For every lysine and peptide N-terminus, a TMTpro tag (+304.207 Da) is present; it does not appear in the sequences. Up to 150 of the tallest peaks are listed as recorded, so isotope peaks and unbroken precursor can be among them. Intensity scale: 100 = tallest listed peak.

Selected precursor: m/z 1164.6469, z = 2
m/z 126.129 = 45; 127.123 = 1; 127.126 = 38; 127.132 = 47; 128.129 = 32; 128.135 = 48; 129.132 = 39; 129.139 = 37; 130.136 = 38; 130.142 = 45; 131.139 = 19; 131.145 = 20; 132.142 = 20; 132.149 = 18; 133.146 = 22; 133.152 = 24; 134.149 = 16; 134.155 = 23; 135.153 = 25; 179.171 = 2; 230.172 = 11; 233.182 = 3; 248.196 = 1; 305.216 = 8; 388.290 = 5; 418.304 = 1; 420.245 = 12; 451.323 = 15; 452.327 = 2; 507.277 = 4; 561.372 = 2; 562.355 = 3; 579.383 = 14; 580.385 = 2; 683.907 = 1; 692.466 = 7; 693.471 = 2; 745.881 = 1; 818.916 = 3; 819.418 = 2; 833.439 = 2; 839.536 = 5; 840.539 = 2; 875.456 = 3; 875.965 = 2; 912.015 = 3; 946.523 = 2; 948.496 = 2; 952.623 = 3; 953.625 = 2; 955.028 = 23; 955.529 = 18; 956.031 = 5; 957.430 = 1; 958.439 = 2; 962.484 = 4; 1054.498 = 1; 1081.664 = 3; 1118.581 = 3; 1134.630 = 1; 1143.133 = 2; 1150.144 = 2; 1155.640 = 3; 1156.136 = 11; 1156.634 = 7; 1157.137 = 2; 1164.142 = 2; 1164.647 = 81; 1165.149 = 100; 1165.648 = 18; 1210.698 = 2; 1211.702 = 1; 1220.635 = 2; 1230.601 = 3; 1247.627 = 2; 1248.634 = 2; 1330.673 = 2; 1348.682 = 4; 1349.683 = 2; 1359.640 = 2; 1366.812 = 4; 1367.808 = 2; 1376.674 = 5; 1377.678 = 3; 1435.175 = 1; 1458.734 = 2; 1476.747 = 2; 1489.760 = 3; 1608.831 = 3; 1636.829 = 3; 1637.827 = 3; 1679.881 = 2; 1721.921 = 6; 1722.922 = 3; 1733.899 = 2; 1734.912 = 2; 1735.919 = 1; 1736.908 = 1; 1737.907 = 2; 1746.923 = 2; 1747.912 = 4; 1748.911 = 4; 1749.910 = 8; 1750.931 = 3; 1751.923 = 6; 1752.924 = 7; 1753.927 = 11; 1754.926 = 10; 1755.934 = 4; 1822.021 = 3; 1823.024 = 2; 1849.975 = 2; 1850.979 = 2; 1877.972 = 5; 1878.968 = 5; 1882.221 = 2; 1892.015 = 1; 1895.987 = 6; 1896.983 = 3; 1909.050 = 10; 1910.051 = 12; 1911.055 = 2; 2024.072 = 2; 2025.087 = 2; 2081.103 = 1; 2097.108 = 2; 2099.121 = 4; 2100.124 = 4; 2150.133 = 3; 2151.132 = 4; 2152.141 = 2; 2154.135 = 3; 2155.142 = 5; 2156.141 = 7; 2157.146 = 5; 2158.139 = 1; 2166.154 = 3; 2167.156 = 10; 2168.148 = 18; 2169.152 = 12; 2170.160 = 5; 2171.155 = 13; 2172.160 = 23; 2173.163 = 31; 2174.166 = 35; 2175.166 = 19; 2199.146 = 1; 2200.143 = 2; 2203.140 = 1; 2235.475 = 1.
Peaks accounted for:
451.323  y1+
579.383  y2+
692.466  y3+
839.536  y4+
952.623  y5+
1081.664  y6+
1366.812  y8+
683.907  y8++
1822.021  y12+
1909.050  y13+
955.028  y13++
420.245  b1+
507.277  b2+
833.439  b5+
962.484  b6+
1118.581  b7+
1247.627  b8+
1376.674  b9+
1489.760  b10+
1636.829  b11+
818.916  b11++
1749.910  b12+
875.456  b12++
1877.972  b13+
561.372  y2-H2O+
562.355  y2-NH3+
1892.015  y13-NH3+
946.523  y13-NH3++
1230.601  b8-NH3+
1359.640  b9-NH3+
1348.682  a9+
1608.831  a11+
1721.921  a12+
1849.975  a13+
1155.640  p-H2O++
1156.136  p-NH3++
1164.647  p++
305.216  cleaved tag
126.129  reporter ion
127.123  reporter ion
127.126  reporter ion
127.132  reporter ion
128.129  reporter ion
128.135  reporter ion
129.132  reporter ion
129.139  reporter ion
130.136  reporter ion
130.142  reporter ion
131.139  reporter ion
131.145  reporter ion
132.142  reporter ion
132.149  reporter ion
133.146  reporter ion
133.152  reporter ion
134.149  reporter ion
134.155  reporter ion
135.153  reporter ion
452.327  y1+ 13C
580.385  y2+ 13C
693.471  y3+ 13C
819.418  b11++ 13C
840.539  y4+ 13C
875.965  b12++ 13C
953.625  y5+ 13C
955.529  y13++ 13C
956.031  y13++ 13C2
1156.634  p-NH3++ 13C
1157.137  p-NH3++ 13C2
1165.149  p++ 13C
1165.648  p++ 13C2
1248.634  b8+ 13C
1349.683  a9+ 13C
1367.808  y8+ 13C
1377.678  b9+ 13C
1637.827  b11+ 13C
1722.922  a12+ 13C
1823.024  y12+ 13C
1850.979  a13+ 13C
1878.968  b13+ 13C
1910.051  y13+ 13C
1911.055  y13+ 13C2
Candidates, best first:
1. DSPTQEREELFIQK: confident
Elemental formula: C90[13C]14H168N22[15N]4O33
Error: +7.5 ppm
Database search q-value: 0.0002
Protein: Serine/threonine-protein phosphatase 2A 56 kDa regulatory subunit (Ppp2r5d, Q7TNL5)
Position in protein: 101-114
Protein's organism: Mus musculus
Residues whose order the peaks leave open: P3-Q5

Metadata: The sample analysed here came from Mus musculus. Experimental condition: run type: fraction series; material: cerebellum; fraction: 54. Protease used: trypsin. The mass spectrometer used was Orbitrap Exploris 480, with HCD as the fragmentation method.